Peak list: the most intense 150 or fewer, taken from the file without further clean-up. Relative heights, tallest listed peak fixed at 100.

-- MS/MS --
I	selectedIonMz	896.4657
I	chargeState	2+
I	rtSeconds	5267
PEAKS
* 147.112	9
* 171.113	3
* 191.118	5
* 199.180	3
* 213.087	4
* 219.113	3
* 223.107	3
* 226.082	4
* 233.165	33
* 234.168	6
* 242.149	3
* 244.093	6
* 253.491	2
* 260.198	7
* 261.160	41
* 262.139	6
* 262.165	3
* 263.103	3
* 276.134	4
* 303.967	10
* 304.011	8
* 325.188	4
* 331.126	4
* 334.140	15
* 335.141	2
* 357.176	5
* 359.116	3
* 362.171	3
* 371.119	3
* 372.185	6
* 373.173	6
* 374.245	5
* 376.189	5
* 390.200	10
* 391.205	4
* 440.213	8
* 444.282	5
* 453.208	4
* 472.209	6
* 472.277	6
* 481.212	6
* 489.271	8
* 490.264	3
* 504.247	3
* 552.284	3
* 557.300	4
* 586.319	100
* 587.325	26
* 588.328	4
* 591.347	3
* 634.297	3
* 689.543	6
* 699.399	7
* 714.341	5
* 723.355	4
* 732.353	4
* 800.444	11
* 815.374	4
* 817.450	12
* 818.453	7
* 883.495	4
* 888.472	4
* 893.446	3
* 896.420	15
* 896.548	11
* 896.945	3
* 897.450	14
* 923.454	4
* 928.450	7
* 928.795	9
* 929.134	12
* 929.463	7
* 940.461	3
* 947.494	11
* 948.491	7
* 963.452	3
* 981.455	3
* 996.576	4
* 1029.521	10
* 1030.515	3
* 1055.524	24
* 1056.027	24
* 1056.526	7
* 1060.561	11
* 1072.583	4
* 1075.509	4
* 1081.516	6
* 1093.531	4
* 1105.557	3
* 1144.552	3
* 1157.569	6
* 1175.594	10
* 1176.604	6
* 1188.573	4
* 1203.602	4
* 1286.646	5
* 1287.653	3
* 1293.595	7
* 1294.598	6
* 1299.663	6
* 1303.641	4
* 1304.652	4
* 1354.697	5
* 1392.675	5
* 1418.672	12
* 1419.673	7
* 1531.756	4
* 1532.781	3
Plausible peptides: {"LFLDQDLM[+15.9949]TLPVQDK": "99%"}
Calculated monoisotopic mass: 1790.9124 Da
Bond coverage: 13 of 14
From protein: Ferrochelatase, mitochondrial (FECH, P22600)
Taxon: Bos taurus
Peaks accounted for:
147.112	y1
262.139	y2
390.200	y3
586.319	y5
699.399	y6
800.444	y7
947.494	y8
1060.561	y9
1175.594	y10
1418.672	y12
1531.756	y13
261.160	b2
374.245	b3
489.271	b4
732.353	b6
1093.531	b9
1303.641	b11
372.185	y3-H2O
373.173	y3-NH3
929.463	y8-H2O
996.576	y9-CH4SO
1157.569	y10-H2O
714.341	b6-H2O
1075.509	b9-H2O
1188.573	b10-H2O
1286.646	b11-NH3
233.165	a2
244.093	int DQ
325.188	int PVQ
357.176	int LDQ
359.116	int DQD
362.171	int LM[+15.9949]T
440.213	int PVQD
504.247	int FLDQ
234.168	a2 13C
262.165	b2 13C
391.205	y3 13C
587.325	y5 13C
588.328	y5 13C2
948.491	y8 13C
1176.604	y10 13C
1287.653	b11-NH3 13C
1304.652	b11 13C
1419.673	y12 13C
Further peaks fit a co-eluting peptide: AFDFVPPEAVSEQKDPDPEFPTVK/3 at m/z 897.11, with b2 219.113, b3 334.140, y4 444.282, y5 591.347, y9 1029.521, y10 1144.552

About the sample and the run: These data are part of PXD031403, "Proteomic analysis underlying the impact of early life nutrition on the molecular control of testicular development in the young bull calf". Organism(s): Bos taurus. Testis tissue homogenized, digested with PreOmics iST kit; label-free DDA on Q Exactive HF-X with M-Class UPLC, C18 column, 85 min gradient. The sample: material: testes parenchyma. Digestion: trypsin. The technique used to fragment the peptides was HCD.